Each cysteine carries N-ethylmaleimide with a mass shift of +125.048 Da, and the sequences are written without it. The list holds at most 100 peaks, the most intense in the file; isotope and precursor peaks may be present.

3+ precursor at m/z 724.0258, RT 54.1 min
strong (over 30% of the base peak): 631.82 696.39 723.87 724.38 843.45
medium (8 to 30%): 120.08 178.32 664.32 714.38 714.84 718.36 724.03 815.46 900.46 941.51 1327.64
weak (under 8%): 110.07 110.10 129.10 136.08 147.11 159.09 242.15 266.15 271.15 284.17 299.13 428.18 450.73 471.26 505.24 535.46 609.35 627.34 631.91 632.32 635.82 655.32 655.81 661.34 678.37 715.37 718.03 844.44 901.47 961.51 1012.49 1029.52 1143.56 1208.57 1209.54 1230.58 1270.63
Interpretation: NRPALGSFPSNEWSETIHK (99%)
Chemical formula: C96H144N28O30; Calculated monoisotopic mass: 2169.0603 Da; Mass error: -2.2 ppm; Bonds covered: 11 of 18; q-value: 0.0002; Order not shown by the fragments: N1-R2, P3-G6, S14-I17
Fragment matches: imm. H (110.07) | imm. F (120.08) | y1 (147.11) | imm. W (159.09) | b2 (271.15) | y2 (284.17) | y7 2+ (450.73) | b6 (609.35) | b12 2+ (635.82) | y11-H2O 2+ (655.32) | y11-NH3 2+ (655.81) | y11 2+ (664.32) | b7-H2O (678.37) | b7 (696.39) | y6 (714.38) | p-H2O 3+ (718.03) | p-NH3 3+ (718.36) | p 3+ (724.03) | a8 (815.46) | b8 (843.45) | y7 (900.46) | y7 M+1 (901.47) | b18 2+ (1012.49) | y8 (1029.52) | y9 (1143.56) | y10 (1230.58) | b12 (1270.63) | y11 (1327.64)

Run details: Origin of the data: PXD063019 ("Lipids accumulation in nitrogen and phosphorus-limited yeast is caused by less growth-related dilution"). Organisms in this study: Yarrowia lipolytica and Rhodotorula toruloides. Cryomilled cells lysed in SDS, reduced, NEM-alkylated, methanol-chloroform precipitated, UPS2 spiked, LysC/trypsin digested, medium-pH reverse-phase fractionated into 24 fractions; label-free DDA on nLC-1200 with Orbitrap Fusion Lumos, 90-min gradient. Experimental condition: strain: IFO0880; material: cells; method: label-free data-dependent acquisition, Orbitrap Fusion Lumos. Protein cleavage by trypsin. Fragmentation used: HCD.